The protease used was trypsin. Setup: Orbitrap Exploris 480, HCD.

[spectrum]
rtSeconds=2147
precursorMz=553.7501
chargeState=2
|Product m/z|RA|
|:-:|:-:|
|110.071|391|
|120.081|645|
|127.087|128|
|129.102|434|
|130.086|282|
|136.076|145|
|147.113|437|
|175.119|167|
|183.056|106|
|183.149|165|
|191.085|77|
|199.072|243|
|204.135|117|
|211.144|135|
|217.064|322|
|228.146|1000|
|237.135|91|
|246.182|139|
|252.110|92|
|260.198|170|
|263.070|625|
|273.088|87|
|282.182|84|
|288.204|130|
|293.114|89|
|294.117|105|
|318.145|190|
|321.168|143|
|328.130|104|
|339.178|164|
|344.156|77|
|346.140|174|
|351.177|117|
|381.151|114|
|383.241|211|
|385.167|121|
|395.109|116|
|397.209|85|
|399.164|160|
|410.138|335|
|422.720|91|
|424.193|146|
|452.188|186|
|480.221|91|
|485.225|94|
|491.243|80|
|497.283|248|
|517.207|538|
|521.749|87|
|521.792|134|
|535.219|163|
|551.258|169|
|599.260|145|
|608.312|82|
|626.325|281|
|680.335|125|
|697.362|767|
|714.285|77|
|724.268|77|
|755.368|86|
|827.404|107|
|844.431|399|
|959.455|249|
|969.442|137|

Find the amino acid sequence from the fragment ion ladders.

With m/z 553.7501 and charge 2+, the precursor has a neutral mass of 1105.486 Da.

The y series goes from the C-terminus, and its starting value is water plus a proton (19.018):
y1 147.113: +128.095 = K
y2 246.182: +99.069 = V
y3 383.241: +137.059 = H
y4 497.283: +114.042 = N
y5 626.325: +129.042 = E
y6 697.362: +71.037 = A
y7 844.431: +147.069 = F
y8 959.455: +115.024 = D
From the last y ion to the intact peptide (MH+): 147.04 = M(+15.99)

Starting from a proton (1.007), the b series reads from the N-terminus:
b2 263.070: +262.063 = a gap that fits D + M(+15.99), or M + M (order open)
b3 410.138: +147.068 = F
b 724.268: +314.130 = a gap that fits Q + W (order open)
End of the b ladder to MH+ - H2O: 364.21 = an unassigned stretch

M[Oxidation]DFAENHVK matches; calculated mass 1105.486 Da.

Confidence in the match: 99%
Annotation: imm(H) (110.071); imm(F) (120.081); y1-H2O (129.102); y1-NH3 (130.086); y1 (147.113); b2-CH4SO (199.072); int(HV) (237.135); y2 (246.182); int(NH) (252.110); b2 (263.070); b3-CH4SO (346.140); int(NHV) (351.177); int(ENH) (381.151); y3 (383.241); b3 (410.138); y7++ (422.720); int(AENH) (452.188); int(ENHV) (480.221); y4 (497.283); precursor-CH4SO++ (521.749); y5-H2O (608.312); y5 (626.325); y6-NH3 (680.335); y6 (697.362); b6 (724.268); y7-NH3 (827.404); y7 (844.431); y8 (959.455)